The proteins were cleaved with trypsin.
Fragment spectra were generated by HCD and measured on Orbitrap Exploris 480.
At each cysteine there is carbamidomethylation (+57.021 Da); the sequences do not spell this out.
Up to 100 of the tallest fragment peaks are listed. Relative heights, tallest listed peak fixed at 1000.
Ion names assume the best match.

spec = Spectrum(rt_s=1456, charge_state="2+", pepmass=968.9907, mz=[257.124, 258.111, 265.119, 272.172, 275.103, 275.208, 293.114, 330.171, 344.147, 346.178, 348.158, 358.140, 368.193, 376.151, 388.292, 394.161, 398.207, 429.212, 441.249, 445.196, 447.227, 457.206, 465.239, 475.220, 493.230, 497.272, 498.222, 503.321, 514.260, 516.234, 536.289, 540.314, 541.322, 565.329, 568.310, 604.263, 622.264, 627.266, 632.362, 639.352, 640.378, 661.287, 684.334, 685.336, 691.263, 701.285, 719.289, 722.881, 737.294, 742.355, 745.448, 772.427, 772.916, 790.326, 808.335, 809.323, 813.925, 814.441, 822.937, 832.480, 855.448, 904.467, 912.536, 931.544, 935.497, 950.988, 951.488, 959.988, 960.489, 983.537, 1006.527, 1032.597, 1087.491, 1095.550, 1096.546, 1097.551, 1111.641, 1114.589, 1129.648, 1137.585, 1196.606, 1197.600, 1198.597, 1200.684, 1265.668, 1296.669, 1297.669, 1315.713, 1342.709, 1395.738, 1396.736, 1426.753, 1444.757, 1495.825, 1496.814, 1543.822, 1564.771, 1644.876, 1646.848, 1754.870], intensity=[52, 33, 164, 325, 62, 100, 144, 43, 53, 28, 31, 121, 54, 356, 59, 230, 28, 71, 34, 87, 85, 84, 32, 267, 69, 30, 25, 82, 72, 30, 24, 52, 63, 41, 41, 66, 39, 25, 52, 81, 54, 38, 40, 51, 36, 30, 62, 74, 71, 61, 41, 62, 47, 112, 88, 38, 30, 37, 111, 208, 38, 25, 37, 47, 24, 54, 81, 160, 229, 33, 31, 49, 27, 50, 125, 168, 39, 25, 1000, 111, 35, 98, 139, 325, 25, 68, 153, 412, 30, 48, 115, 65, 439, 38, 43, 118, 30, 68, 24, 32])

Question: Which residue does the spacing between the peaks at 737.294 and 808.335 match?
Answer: Peak-to-peak difference 71.041; matches alanine (A), residue mass 71.037.

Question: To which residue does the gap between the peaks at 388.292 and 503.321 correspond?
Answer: Difference 115.029, in line with aspartate (D) (residue mass 115.027).

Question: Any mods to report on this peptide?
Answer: No, none.

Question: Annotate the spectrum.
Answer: y(2) (275.208), y(3) (388.292), y(4) (503.321), y(5) (632.362), y(6) (745.448), y(7) (832.480), y(8) (931.544), y(9) (1032.597), y(10) (1129.648), y(10)^2 (565.329), y(11) (1200.684), y(12) (1315.713), y(13) (1444.757), y(13)^2 (722.881), y(14) (1543.822), y(15) (1644.876), y(15)^2 (822.937), y(16)^2 (904.467), b(2) (293.114), b(3) (394.161), b(4) (493.230), b(6) (737.294), b(7) (808.335), y(10)-H2O (1111.641), y(13)-H2O (1426.753), b(2)-H2O (275.103), b(3)-H2O (376.151), b(4)-H2O (475.220), b(5)-H2O (604.263), b(6)-H2O (719.289), b(7)-H2O (790.326), b(10)-H2O (1087.491), a(2) (265.119), precursor-H2O^2 (959.988), int(VED) (344.147), int(TVED) (445.196), precursor-H2O^2+i (960.489)

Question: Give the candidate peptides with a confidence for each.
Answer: EYTVEDAPTVSLEDIKK (confidence 99%)
Likely co-fragmented peptide: ALGAQVVVTPTNVPAEDPR (2+, m/z 967.51): y(2) (272.172), b(5) (441.249), b(6) (540.314), y(6) (684.334), y(10) (1095.550)